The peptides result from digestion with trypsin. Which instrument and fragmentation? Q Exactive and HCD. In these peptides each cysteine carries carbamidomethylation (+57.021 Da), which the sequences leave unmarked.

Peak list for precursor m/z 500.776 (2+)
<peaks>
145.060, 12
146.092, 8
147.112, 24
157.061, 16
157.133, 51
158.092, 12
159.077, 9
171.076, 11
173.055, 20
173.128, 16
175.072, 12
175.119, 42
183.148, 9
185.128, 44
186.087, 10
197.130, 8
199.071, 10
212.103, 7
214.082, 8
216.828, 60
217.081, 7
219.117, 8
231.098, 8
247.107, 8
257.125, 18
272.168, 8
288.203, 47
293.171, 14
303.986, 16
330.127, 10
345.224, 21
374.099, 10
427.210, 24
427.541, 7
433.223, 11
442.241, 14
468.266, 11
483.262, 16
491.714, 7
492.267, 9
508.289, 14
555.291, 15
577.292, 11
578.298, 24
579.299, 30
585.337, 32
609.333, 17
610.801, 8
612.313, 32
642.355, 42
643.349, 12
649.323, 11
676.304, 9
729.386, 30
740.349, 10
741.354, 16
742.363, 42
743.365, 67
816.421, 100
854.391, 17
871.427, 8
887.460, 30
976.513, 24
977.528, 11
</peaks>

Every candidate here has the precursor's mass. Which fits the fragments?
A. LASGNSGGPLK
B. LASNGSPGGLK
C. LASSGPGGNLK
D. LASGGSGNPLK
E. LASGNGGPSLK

Chosen: C (LASSGPGGNLK). The matched b and y ions number 6 for A, 6 for B, 9 for C, 6 for D and 6 for E.

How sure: 99%
Ions assigned:
147.112: y1
157.133: a2
185.128: b2
212.103: GPG internal
293.171: y6++
492.267: precursor-NH3++
585.337: y6
642.355: y7
729.386: y8
741.354: b9
816.421: y9
887.460: y10